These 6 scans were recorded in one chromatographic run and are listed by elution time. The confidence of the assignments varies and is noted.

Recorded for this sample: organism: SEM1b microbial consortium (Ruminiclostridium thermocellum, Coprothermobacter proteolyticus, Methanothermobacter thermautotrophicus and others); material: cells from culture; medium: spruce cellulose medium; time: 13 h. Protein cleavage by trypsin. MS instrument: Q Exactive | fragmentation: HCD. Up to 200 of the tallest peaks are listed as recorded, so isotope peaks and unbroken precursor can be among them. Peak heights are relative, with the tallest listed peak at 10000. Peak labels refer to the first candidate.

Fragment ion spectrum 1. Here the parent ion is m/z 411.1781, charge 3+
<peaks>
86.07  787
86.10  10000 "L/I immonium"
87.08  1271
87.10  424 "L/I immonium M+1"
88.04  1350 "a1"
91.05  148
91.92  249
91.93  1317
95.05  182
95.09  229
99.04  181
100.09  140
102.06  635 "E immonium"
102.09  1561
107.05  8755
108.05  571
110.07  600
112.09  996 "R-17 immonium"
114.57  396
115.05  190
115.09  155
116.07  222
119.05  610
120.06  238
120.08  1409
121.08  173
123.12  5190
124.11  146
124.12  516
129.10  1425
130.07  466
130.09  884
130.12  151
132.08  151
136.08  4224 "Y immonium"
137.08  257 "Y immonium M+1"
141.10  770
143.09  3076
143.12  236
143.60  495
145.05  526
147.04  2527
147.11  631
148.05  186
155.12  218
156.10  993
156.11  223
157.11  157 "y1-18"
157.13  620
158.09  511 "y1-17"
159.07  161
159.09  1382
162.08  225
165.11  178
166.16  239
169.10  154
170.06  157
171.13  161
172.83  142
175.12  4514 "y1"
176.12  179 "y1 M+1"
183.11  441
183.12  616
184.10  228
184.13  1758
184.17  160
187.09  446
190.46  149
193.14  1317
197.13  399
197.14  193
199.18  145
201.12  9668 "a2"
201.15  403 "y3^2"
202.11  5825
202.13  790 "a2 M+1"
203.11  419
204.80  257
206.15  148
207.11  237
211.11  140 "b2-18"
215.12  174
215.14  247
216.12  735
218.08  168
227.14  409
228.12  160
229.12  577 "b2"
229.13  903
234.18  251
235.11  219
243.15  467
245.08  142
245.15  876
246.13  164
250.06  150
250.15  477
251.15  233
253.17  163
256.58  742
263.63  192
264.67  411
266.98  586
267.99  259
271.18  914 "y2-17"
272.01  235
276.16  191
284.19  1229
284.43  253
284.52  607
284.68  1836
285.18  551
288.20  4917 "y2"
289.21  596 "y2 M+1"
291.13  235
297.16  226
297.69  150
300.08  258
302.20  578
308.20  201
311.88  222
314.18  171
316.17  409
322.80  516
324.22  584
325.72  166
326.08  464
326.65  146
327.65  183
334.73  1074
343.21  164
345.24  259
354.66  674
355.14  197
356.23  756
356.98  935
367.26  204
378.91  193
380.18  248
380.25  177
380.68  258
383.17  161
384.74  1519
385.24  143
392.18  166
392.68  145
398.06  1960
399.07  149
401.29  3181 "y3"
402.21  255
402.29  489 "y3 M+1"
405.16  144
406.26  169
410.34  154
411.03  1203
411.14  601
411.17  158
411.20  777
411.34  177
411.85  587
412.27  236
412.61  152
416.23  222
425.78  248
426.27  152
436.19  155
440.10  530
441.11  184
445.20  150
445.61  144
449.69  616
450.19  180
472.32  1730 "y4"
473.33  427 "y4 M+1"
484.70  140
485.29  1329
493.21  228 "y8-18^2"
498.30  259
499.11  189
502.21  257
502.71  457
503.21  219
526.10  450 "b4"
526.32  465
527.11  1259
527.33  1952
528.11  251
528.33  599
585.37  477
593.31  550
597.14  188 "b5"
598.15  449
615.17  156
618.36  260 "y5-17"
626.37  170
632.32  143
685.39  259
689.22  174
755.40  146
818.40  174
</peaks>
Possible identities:
#1 DIDEAYAILR with an iron(III) ion in place of three protons (+52.911 Da) (unlocalised), probability 0.90
Protein match: Large ribosomal subunit protein uL22 (rplV, A3DJH7) | Neutral mass: 1230.512 Da

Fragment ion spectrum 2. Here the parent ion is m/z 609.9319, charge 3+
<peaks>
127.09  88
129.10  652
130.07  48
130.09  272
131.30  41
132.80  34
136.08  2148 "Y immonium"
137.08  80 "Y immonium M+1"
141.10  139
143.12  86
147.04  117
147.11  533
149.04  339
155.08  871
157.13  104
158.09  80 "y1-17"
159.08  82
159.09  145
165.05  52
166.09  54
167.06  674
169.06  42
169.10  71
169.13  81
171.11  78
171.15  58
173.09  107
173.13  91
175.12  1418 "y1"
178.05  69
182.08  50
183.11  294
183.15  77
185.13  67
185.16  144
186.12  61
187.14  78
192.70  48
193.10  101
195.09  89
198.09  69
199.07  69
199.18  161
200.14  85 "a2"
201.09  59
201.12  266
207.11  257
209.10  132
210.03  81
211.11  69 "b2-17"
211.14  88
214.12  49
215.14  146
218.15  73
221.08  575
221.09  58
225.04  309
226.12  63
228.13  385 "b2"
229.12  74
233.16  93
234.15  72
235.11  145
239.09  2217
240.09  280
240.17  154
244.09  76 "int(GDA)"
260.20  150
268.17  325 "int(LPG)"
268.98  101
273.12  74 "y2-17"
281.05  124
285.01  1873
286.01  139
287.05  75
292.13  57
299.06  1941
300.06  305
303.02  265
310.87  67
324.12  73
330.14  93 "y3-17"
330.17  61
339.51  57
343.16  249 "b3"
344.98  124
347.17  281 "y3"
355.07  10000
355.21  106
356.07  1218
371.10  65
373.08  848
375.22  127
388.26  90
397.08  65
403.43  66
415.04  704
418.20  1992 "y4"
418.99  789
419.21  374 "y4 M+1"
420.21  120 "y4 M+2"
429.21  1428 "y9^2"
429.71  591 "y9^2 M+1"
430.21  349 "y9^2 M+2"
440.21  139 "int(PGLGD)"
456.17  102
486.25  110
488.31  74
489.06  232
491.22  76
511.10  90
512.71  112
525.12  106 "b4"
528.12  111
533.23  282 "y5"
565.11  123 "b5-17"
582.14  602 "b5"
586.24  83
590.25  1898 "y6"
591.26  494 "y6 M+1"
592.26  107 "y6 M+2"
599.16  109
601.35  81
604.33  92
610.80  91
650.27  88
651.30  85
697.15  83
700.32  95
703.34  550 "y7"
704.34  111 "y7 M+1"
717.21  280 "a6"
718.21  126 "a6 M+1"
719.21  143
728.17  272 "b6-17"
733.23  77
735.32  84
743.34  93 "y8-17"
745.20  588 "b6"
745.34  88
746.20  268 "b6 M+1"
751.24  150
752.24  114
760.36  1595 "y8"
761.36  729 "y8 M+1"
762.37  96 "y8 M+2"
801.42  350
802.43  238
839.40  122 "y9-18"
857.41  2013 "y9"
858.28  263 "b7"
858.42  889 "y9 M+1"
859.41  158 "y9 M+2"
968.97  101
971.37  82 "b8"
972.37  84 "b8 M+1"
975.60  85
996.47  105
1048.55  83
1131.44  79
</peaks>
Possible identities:
#1 LNDEGYILPGLGDAGDR and an iron(III) ion in place of three protons (+52.911 Da), position not fixed by the fragments, probability 0.90
Protein match: Uracil phosphoribosyltransferase (upp, B5Y8G7) | Neutral mass: 1826.774 Da

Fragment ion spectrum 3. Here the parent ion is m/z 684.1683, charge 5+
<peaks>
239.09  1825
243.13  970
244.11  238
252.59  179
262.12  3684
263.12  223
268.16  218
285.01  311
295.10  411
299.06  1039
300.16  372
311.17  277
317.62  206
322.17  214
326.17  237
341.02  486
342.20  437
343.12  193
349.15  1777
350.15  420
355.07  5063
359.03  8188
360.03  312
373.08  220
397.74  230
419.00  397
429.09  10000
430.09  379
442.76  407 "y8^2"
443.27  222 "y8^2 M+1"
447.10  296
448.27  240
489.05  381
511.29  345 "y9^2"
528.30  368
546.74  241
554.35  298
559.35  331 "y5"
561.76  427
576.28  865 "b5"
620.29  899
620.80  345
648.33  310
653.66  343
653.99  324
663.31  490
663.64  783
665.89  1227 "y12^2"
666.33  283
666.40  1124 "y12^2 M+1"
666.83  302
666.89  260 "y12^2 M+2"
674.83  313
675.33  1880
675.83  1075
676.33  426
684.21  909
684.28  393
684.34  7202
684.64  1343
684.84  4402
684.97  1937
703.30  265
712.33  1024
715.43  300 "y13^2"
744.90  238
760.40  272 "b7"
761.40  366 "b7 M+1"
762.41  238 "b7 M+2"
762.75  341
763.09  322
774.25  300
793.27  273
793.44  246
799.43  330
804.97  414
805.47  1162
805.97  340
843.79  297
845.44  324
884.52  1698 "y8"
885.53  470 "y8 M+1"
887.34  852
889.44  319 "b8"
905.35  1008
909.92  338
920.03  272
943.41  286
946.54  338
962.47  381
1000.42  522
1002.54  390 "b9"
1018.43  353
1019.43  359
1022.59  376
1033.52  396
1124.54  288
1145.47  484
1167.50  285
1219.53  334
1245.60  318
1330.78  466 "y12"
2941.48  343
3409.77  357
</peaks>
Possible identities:
#1 KNEGFLAELEEFAKENHVPIVHPEVASLLR as its M+1 isotope, probability 0.85
Elemental formula: C155H243N41O46 | Theoretical neutral mass: 3414.7936 Da | Protein match: tRNA 5-hydroxyuridine methyltransferase (trmR, A3DE62) | Neutral mass: 3415.805 Da (M+1 peak)

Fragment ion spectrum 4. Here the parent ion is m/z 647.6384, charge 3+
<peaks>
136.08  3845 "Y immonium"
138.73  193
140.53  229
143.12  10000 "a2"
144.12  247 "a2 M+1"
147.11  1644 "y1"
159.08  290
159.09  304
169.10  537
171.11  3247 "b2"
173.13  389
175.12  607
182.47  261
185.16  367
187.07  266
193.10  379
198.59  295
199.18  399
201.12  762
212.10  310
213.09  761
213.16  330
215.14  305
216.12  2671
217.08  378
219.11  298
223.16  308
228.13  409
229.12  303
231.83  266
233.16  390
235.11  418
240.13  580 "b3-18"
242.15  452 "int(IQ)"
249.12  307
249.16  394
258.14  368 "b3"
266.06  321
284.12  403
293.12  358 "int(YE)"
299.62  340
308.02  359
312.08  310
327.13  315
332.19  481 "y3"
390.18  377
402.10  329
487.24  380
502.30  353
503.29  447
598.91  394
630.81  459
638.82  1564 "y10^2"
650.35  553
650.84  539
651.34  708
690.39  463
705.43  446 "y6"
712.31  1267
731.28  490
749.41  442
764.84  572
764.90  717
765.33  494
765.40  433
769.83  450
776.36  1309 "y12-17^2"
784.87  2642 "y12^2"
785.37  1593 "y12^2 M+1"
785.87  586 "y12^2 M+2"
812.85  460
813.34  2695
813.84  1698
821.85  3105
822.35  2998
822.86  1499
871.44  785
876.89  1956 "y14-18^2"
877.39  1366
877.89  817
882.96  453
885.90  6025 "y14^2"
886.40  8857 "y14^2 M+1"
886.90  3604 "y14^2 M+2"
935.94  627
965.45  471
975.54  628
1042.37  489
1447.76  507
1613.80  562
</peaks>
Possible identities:
#1 AVSDYEYEIQLFLANK, carrying a calcium ion in place of two protons (+37.947 Da) at an undetermined site, probability 0.30
Neutral mass: 1939.893 Da

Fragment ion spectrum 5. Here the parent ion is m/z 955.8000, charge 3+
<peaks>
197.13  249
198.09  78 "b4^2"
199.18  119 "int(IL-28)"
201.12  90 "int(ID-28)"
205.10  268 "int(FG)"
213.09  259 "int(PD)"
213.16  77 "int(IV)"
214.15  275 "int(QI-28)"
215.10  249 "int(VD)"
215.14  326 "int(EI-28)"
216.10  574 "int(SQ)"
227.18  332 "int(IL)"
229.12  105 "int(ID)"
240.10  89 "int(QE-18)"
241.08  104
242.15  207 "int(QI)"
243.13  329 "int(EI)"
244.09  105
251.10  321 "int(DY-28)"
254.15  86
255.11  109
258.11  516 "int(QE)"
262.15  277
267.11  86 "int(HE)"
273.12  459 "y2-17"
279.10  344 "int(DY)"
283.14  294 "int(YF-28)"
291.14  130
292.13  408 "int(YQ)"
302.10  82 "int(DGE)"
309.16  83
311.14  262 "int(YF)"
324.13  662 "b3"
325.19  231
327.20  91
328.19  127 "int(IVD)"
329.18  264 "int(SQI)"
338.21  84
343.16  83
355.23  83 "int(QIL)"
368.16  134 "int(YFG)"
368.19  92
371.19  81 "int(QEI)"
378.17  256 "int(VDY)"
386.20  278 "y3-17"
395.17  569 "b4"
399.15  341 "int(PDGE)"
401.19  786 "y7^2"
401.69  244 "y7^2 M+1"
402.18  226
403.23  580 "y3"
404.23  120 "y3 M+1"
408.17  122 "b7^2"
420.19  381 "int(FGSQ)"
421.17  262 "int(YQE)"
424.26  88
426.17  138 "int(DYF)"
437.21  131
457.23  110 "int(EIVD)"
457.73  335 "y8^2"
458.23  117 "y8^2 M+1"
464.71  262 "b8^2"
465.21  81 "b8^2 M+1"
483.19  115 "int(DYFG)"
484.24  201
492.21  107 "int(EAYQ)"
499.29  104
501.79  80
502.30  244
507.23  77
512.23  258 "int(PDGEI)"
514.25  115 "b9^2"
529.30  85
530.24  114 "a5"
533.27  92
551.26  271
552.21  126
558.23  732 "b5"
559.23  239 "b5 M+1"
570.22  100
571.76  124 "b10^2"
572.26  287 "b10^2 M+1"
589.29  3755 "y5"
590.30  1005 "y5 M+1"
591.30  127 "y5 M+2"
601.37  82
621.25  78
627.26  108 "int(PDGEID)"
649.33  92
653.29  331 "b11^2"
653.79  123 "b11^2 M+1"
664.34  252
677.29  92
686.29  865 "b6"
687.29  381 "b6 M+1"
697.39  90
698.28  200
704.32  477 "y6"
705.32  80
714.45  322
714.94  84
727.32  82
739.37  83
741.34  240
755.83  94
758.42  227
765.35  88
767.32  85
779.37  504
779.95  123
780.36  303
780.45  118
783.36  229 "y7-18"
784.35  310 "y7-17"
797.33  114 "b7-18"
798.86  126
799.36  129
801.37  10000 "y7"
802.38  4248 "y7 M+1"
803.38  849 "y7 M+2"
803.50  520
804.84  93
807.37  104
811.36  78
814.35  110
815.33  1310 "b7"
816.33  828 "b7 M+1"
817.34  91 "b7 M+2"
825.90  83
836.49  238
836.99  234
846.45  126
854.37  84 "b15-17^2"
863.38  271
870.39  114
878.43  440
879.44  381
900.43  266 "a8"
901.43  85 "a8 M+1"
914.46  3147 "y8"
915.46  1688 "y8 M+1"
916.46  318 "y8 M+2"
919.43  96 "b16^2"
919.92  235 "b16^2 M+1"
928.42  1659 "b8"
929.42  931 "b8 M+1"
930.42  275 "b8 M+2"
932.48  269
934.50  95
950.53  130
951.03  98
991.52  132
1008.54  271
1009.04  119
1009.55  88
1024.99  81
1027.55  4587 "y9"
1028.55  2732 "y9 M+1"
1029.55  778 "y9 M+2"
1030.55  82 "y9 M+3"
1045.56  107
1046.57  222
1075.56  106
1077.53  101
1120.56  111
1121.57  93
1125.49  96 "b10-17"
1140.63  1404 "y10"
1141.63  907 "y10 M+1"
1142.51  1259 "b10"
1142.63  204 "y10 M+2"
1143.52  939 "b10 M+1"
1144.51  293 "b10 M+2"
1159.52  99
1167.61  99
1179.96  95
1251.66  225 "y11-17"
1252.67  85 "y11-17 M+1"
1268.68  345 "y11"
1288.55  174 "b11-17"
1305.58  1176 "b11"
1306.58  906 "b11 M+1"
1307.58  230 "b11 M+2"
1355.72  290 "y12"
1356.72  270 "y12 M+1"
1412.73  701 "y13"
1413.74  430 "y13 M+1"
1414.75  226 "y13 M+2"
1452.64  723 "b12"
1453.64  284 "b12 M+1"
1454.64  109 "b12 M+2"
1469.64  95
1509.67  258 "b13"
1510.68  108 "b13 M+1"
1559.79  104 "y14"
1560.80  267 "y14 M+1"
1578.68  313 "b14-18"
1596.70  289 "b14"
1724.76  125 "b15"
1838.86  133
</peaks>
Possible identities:
#1 GHEAYQEIVDYFGSQILLPDGEIDR as its M+1 isotope, probability 0.99
Elemental formula: C128H190N32O43 | Theoretical neutral mass: 2863.3665 Da | Protein match: Dephospho-CoA kinase (coaE, A3DDU0) | Neutral mass: 2864.378 Da (M+1 peak)

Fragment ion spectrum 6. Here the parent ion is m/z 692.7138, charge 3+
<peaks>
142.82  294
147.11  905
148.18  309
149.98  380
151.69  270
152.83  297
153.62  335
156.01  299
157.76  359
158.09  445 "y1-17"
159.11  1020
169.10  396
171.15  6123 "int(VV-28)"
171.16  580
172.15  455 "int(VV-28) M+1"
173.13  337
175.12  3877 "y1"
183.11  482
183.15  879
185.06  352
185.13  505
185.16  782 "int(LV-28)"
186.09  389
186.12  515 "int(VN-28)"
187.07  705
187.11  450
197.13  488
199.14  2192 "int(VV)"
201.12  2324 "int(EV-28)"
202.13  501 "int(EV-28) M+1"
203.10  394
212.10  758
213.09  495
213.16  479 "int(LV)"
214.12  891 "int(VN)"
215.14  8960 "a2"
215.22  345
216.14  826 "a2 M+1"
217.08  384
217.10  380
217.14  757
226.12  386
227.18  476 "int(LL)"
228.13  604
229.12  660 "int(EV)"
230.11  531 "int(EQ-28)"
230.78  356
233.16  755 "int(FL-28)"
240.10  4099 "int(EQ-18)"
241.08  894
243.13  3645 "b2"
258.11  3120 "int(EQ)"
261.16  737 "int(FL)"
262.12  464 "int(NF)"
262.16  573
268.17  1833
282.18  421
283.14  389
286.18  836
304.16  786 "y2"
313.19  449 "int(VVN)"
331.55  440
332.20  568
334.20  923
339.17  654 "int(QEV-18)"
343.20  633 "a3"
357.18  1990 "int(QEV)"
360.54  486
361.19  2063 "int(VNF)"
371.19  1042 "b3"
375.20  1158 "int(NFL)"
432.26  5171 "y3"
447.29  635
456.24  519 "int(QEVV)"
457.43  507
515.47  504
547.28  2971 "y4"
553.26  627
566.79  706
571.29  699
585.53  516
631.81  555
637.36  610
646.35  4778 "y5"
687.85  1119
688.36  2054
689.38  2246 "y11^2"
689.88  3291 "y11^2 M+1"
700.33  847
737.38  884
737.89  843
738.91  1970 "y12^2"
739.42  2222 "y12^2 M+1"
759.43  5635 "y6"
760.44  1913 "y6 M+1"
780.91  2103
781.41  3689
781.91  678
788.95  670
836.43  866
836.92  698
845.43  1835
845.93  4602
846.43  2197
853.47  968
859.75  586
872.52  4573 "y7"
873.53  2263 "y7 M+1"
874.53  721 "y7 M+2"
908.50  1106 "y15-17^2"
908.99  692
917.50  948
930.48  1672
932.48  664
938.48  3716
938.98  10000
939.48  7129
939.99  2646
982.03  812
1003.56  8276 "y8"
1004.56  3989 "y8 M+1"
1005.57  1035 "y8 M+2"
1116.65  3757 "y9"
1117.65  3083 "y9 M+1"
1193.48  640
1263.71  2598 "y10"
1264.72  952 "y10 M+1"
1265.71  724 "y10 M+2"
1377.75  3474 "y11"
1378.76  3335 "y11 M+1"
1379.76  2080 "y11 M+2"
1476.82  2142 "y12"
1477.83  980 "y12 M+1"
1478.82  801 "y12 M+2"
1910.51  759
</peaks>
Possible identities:
#1 IEQEVVNFLMLLVDKER as its M+1 isotope, probability 0.99
Elemental formula: C93H155N23O28S | Theoretical neutral mass: 2074.1133 Da | Protein match: ATP synthase subunit delta (atpH, A3DIM6) | Neutral mass: 2075.120 Da (M+1 peak)